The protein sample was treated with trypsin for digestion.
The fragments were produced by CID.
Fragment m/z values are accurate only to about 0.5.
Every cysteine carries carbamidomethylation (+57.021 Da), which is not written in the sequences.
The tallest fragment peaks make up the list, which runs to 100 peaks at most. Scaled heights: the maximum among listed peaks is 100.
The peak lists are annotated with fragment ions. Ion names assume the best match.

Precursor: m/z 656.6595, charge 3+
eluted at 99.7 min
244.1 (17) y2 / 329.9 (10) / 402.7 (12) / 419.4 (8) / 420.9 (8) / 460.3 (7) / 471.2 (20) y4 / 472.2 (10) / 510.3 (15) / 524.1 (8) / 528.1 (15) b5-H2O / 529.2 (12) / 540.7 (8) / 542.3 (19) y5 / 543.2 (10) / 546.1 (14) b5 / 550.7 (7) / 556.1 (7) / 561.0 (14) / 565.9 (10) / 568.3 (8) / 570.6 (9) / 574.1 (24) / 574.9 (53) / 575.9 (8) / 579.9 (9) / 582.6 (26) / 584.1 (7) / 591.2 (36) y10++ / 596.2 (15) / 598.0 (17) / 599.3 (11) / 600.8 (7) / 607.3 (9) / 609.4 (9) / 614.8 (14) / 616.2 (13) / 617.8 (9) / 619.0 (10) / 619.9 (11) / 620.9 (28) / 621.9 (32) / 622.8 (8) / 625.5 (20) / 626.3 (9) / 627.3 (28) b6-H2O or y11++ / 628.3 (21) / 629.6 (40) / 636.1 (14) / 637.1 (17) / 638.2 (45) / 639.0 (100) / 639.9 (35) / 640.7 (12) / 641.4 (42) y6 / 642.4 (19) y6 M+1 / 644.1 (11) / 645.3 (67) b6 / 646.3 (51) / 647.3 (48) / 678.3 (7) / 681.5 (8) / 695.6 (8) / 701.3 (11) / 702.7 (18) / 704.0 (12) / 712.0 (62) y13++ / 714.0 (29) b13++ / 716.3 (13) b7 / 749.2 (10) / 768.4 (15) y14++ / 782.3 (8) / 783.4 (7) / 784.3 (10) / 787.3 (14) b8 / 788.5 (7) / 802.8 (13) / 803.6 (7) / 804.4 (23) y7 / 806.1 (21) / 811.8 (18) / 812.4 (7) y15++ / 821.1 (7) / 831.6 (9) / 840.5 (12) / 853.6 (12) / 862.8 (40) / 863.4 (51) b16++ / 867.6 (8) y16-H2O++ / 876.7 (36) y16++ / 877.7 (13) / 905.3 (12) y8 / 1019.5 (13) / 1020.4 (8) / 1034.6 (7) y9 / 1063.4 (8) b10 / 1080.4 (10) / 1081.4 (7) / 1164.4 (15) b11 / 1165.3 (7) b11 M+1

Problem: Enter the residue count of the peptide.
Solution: Number of residues: 18.

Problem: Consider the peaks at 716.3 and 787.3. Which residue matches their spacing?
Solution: Gap 71.0: alanine (A), residue mass 71.0.

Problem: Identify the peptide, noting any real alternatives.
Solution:
  DTESLVAAM[Oxidation]ETYVANIPK	near certain, 99%